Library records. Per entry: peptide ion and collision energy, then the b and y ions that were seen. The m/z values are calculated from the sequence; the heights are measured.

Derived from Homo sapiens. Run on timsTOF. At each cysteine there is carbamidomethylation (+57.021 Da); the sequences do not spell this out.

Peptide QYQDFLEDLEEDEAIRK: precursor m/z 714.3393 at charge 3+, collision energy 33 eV
292.129 51 b2
303.214 22 y2
416.298 21 y3
487.335 25 y4
535.215 19 b4
551.791 93 y9(2+)
609.304 37 y10(2+)
616.378 84 y5
673.825 67 y11(2+)
682.283 27 b5
730.367 100 y12(2+)
731.405 29 y6
795.367 13 b6
803.902 28 y13(2+)
860.447 26 y7
861.415 23 y14(2+)
924.410 18 b7
925.444 29 y15(2+)
989.490 24 y8
1006.976 33 y16(2+)
1039.437 18 b8
1102.574 35 y9
1217.601 9 y10
1281.563 17 b10

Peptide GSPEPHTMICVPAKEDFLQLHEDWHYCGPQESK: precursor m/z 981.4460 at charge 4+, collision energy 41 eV
363.187 41 y3
371.156 87 b4
703.793 100 y11(2+)
706.315 55 b7
968.414 45 y8
1357.619 49 y22(2+)

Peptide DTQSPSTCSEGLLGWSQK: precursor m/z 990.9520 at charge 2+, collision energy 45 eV
345.140 62 b3
362.203 73 y3
432.173 78 b4
529.225 49 b5
548.283 63 y4
605.304 100 y5
717.305 23 b7
718.388 76 y6
831.472 8 y7
877.336 21 b8
888.494 62 y8
1017.536 30 y9
1093.410 73 b10
1104.568 16 y10
1264.599 60 y11
1365.647 62 y12
1376.600 8 b13
1433.621 26 b14
1452.679 15 y13
1549.732 51 y14
1636.764 21 y15